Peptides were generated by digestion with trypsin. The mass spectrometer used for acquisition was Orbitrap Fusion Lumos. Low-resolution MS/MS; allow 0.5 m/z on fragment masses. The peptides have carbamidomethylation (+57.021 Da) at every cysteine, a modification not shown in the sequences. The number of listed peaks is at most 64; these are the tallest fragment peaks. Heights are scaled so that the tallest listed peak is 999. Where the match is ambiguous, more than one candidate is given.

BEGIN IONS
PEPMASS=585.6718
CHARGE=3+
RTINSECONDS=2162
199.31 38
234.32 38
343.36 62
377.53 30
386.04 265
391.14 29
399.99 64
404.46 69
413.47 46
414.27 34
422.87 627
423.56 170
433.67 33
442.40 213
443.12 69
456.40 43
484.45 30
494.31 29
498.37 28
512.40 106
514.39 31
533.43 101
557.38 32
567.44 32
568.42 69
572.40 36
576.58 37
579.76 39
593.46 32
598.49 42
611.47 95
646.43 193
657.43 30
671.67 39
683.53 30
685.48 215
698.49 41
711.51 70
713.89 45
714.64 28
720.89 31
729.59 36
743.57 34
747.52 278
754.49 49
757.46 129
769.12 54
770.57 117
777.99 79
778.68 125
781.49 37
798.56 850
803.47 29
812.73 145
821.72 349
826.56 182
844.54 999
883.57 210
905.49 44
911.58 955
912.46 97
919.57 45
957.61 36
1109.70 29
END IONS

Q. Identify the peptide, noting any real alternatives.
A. ISNVRDLLPTLEAVSK
Reliability: 99%
Other possibilities: none

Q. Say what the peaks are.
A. {"y2": 234.32, "y4": 404.46, "y5": 533.43, "y6": 646.43, "y7": 747.52, "y8": 844.54, "y8^2+": 422.87, "y9": 957.61, "y11^2+": 593.46, "y12^2+": 671.67, "y14^2+": 777.99, "y15^2+": 821.72, "b6": 685.48, "b6^2+": 343.36, "b7": 798.56, "b8": 911.58, "b8^2+": 456.40, "b10": 1109.70, "y7-18": 729.59, "y8-18": 826.56, "y15-18^2+": 812.73, "b7-17": 781.49, "a6": 657.43, "a7": 770.57, "b8 13C": 912.46}